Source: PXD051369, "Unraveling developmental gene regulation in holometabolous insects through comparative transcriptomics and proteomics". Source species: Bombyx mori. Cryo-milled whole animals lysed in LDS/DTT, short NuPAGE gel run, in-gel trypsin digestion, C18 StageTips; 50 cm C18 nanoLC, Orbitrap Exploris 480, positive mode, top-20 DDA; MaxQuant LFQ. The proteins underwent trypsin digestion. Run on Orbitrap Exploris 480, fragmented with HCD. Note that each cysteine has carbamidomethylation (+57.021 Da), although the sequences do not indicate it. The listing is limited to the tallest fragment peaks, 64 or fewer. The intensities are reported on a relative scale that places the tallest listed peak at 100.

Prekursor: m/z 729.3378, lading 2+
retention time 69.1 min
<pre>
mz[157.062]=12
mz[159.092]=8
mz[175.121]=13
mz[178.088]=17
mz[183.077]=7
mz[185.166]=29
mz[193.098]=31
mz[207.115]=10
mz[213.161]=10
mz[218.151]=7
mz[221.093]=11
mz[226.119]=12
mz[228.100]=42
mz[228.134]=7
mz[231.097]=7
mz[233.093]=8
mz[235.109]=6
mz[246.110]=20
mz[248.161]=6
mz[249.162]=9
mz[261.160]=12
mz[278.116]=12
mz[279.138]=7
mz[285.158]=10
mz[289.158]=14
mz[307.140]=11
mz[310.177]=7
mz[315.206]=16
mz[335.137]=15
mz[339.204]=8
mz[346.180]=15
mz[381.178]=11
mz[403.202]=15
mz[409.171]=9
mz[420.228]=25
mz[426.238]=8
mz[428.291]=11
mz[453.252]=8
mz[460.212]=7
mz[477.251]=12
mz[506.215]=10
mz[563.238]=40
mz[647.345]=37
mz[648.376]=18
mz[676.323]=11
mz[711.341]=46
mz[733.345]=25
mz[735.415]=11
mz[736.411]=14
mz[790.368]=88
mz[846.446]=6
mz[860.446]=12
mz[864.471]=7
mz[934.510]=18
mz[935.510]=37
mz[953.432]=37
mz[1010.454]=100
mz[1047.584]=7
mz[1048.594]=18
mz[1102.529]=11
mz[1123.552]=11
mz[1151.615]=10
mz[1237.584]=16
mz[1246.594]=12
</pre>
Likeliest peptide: GYGGLGYGGLGGGCGR
Confidence in the match: 99%
Also possible: nothing close
Mods: only the fixed ones; Precursor error: +6.4 ppm; Intensity explained: 39%; Bonds covered: 11 of 15; Cleavage: one end was not made by the enzyme; Residues the ladder does not order: G1-Y2, G12-G15
Fragment ions: [(1010.454, "y11"), (790.368, "y9"), (563.238, "y6"), (953.432, "y10"), (193.098, "a2"), (733.345, "y8"), (1237.584, "y14"), (335.137, "b4"), (175.121, "y1"), (278.116, "b3"), (221.093, "b2"), (307.140, "a4"), (676.323, "y7"), (285.158, "internal-GGLG"), (506.215, "y5"), (228.134, "internal-GGL")]